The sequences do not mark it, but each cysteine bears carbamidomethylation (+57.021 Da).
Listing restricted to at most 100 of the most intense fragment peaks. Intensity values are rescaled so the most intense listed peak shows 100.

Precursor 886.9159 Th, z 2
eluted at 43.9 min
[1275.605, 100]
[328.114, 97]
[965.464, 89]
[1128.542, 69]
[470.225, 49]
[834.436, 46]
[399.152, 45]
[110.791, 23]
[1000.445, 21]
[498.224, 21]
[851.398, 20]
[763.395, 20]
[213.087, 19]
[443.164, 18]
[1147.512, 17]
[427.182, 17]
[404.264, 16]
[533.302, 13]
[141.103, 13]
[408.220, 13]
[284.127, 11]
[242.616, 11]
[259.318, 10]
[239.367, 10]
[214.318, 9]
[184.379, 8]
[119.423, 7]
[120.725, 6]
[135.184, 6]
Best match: APDDVFYMATEETRK - 0.99
PTMs: none | Formula: C77H117N19O27S | Calculated mass: 1771.8087 Da | Matched intensity: 80% | Bonds covered: 10 of 14 | From protein: Metastasis-associated protein MTA1 (MTA1, Q13330) | Location: 653-667 | Neutral mass: 1771.817 Da
Matched peaks: a2 (141.103), int. PD (213.087), b3 (284.127), int. PDD (328.114), b4 (399.152), y3 (404.264), int. PDDV (427.182), a5 (470.225), b5 (498.224), y4 (533.302), y6 (763.395), y7 (834.436), y14^2+ (851.398), y8 (965.464), y9 (1128.542), y10 (1275.605)

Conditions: Taxon: Homo sapiens. Spectra were acquired by HCD fragmentation.